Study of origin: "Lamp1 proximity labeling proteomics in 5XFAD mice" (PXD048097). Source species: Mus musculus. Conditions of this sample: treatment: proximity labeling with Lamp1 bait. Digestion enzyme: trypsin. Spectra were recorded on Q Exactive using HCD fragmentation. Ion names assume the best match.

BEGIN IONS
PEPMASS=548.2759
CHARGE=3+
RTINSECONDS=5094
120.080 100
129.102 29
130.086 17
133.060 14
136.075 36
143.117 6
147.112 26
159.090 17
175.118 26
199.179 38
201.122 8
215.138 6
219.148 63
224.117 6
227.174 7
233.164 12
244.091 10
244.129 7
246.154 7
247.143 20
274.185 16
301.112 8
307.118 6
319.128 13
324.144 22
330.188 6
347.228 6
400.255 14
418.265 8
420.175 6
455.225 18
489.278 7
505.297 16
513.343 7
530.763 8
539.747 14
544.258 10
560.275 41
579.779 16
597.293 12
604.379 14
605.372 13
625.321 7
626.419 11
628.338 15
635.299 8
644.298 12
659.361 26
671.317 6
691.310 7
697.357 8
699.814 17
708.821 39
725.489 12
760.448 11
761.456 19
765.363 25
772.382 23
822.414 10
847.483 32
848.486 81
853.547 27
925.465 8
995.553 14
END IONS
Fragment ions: 708.821 y13²⁺, 199.179 a2, 175.118 y1, 765.363 y6, 699.814 y13-H2O²⁺, 274.185 y2, 579.779 y11²⁺, 644.298 y12²⁺, 544.258 y10²⁺, 635.299 y12-H2O²⁺, 227.174 b2
Plausible peptides:
1) IIEEAPAPGINPEVR + a calcium ion in place of two protons (+37.947 Da) (site open) 90%
Organism: Mus musculus; Precursor neutral mass: 1641.806 Da